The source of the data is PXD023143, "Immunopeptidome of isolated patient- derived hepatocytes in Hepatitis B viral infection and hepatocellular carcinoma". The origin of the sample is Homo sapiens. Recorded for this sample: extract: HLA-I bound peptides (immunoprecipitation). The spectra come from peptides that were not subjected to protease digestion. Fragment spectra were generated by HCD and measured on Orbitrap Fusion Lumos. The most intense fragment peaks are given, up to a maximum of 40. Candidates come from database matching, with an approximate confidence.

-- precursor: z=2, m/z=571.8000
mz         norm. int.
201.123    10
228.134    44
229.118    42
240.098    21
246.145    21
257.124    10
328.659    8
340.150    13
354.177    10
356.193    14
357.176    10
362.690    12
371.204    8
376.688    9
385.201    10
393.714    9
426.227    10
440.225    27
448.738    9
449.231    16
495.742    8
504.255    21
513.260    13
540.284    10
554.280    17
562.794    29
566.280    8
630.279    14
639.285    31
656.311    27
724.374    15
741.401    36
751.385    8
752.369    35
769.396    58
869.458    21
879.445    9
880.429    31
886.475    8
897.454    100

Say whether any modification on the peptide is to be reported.
No, none to report.

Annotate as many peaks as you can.
y2: 246.145
y7: 886.475
b2: 257.124
b5: 656.311
b5^2+: 328.659
b6: 769.396
b6^2+: 385.201
b7: 897.454
b7^2+: 449.231
b8^2+: 513.260
y2-H2O: 228.134
y2-NH3: 229.118
y3-H2O: 356.193
y3-NH3: 357.176
b2-NH3: 240.098
b5-NH3: 639.285
b6-H2O: 751.385
b6-NH3: 752.369
b6-NH3^2+: 376.688
b7-H2O: 879.445
b7-NH3: 880.429
b7-H2O^2+: 440.225
b8-H2O^2+: 504.255
a6: 741.401
a7: 869.458
prec-H2O^2+: 562.794

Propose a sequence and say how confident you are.
QQRENIQQV (confidence 99%)